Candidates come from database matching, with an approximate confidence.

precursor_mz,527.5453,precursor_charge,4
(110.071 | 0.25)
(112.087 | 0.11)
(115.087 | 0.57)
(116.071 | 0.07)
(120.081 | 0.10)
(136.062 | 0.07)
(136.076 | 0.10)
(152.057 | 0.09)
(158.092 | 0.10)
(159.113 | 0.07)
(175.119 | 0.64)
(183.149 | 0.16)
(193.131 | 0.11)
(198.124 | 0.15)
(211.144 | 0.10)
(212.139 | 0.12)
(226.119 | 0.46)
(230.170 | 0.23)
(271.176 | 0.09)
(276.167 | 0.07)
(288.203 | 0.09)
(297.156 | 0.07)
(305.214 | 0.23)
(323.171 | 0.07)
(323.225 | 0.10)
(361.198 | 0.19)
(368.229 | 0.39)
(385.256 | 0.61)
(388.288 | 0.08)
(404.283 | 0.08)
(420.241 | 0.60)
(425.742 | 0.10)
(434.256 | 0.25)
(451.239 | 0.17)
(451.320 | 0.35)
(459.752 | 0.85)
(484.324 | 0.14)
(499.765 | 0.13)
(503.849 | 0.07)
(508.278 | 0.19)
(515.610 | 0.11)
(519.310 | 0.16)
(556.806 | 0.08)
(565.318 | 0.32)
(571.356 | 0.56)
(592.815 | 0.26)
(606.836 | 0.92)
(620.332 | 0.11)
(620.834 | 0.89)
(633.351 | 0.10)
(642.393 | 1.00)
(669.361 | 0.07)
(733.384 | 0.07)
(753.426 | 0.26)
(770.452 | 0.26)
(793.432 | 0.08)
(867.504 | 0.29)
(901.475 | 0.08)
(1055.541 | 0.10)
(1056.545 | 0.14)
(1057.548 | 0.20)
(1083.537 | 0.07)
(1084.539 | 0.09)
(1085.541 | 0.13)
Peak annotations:
  642.393 y6
  620.834 b8(2+)
  459.752 b5(2+)
  175.119 y1
  385.256 y3
  420.241 b1
  571.356 y5
  226.119 int PQ
  368.229 y3-17
  867.504 y8
  770.452 y7
  753.426 y7-17
  434.256 y8(2+)
  305.214 cleaved tag
  508.278 b6(2+)
  451.239 b5-17(2+)
  183.149 int PL-28
  519.310 b2
  198.124 int PQ-28
  484.324 y4
  499.765 b6-17(2+)
  193.131 y3(2+)
  112.087 imm R-17
  425.742 y8-17(2+)
  633.351 b3
  158.092 y1-17
  211.144 int PL
  271.176 y2-17
  288.203 y2
  556.806 b7(2+)
  901.475 b5-17
  323.171 int PPQ
  297.156 int PQA
  669.361 b9(2+)
  733.384 b10(2+)
Shortlist: {"(tmtpro)-DVNERPPQPQASVPLR": "99%"}
Modifications: a TMTpro tag on the N-terminus; Chemical formula: C85[13C]7H152N26[15N]2O28; Monoisotopic mass: 2106.1506 Da; Explained intensity: 65%; Backbone bonds with an ion: 14 of 15; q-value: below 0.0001; Measured neutral mass: 2106.152 Da; Order not fixed by the main ion series: E4-R5

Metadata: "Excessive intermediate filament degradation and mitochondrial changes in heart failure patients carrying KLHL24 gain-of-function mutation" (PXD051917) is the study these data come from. Species sampled: Homo sapiens. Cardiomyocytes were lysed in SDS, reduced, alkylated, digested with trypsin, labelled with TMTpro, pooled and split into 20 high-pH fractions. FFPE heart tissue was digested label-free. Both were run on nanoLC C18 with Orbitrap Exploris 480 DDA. Protein cleavage by trypsin. Fragmentation: HCD; instrument: Orbitrap Exploris 480.